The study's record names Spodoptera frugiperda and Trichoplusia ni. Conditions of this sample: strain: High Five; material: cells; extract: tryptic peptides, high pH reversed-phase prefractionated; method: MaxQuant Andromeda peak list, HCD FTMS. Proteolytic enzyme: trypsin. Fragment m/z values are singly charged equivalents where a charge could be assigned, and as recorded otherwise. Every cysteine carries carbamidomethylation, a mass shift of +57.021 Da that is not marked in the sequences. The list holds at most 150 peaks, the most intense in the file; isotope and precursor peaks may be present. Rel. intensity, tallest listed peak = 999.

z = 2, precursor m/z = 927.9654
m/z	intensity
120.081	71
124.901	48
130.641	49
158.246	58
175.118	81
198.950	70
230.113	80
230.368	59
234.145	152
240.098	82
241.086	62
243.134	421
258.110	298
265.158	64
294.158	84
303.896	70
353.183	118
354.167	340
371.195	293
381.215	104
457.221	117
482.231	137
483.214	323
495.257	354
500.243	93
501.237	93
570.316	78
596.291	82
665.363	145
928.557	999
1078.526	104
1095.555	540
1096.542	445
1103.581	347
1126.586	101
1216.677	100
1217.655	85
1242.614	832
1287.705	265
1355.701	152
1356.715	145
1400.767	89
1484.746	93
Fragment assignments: 120.081 [immonium F], 230.113 [a2], 234.145 [y2], 240.098 [b2-H2O], 241.086 [b2-NH3], 243.134 [internal EL], 258.110 [b2], 353.183 [b3-H2O], 354.167 [b3-NH3], 371.195 [b3], 381.215 [y3], 482.231 [b4-H2O], 483.214 [b4-NH3], 495.257 [y4], 500.243 [b4], 596.291 [b5-NH3], 665.363 [y6], 1078.526 [y11-NH3], 1095.555 [y11], 1242.614 [y12], 1355.701 [y13], 1356.715 [y13 13C], 1484.746 [y14]
Potential peptides:
#1 QELELFGTGNTGINFSK, very strong, 99%
Modified residues: none; Elemental formula: C82H127N21O28; Theoretical neutral mass: 1853.9159 Da; Mass error: +0.2 ppm; Bonds covered: 9 of 16; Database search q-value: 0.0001; Neutral mass: 1853.916 Da